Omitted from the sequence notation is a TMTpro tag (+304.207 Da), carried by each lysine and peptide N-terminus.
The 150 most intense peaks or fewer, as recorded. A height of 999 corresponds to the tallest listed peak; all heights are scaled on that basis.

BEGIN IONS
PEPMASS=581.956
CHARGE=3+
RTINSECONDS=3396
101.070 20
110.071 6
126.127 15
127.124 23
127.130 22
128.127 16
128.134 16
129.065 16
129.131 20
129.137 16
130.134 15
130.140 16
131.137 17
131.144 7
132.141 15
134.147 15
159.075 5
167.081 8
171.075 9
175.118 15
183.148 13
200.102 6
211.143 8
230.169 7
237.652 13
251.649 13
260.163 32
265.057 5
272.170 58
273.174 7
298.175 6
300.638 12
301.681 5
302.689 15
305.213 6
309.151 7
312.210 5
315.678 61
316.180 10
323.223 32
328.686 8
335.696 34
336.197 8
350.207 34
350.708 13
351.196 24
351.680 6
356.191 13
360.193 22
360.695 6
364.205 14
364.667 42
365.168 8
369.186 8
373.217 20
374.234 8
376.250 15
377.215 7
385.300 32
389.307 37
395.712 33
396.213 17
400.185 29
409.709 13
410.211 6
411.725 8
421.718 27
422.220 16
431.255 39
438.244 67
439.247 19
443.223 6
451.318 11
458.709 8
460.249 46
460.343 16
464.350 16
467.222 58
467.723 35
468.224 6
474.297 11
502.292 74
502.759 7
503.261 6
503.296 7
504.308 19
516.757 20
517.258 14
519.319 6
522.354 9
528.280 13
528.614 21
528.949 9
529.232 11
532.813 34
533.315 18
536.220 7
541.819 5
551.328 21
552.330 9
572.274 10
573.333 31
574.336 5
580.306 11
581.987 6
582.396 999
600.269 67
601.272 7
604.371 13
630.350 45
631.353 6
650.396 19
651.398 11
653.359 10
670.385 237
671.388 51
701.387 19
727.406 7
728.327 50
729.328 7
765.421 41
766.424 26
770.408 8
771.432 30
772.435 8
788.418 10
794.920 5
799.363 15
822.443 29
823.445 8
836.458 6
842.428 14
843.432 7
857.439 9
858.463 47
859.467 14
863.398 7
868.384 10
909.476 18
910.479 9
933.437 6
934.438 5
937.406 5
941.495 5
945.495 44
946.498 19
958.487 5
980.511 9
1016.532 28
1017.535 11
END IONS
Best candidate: S(ph)GAQASSTPLSPTR [0.99]
Chemical formula: C63[13C]7H120N19[15N]2O28P
Theoretical neutral mass: 1742.8525 Da
Matched intensity: 35%
Bond coverage: 11 of 13
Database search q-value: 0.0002
Neutral mass: 1742.846 Da
Fragment ions: y1 at 175.118, y3 at 373.217, y4 at 460.249, y5 at 573.333, y6 at 670.385, y6²⁺ at 335.696, y7 at 771.432, y8 at 858.463, y9 at 945.495, y10 at 1016.532, b2 at 529.232, b3 at 600.269, b4 at 728.327, b5 at 799.363, y3-NH3 at 356.191, y4-NH3 at 443.223, y6-NH3 at 653.359, y7-H2O²⁺ at 377.215, b2-H3PO4 at 431.255, b3-H3PO4 at 502.292, b4-H3PO4 at 630.350, b5-H3PO4 at 701.387, b6-H3PO4 at 788.418, b6-H2O at 868.384, a3 at 572.274, internal GA at 129.065, internal AS at 159.075, internal PL-CO at 183.148, internal AQ at 200.102, internal PL at 211.143, internal PLS at 298.175, Q immonium at 101.070, tag ion at 305.213, reporter at 126.127, reporter at 127.124, reporter at 127.130, reporter at 128.127, reporter at 128.134, reporter at 129.131, reporter at 129.137, reporter at 130.134, reporter at 130.140, reporter at 131.137, reporter at 131.144, reporter at 132.141, reporter at 134.147, y6²⁺ M+1 at 336.197, b3-H3PO4 M+1 at 503.296, y5 M+1 at 574.336, b3 M+1 at 601.272, b4-H3PO4 M+1 at 631.353, y6 M+1 at 671.388, b4 M+1 at 729.328, y7 M+1 at 772.435, y8 M+1 at 859.467, y9 M+1 at 946.498, y10 M+1 at 1017.535

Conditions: Protease for the digest: trypsin. Fragmentation technique: HCD.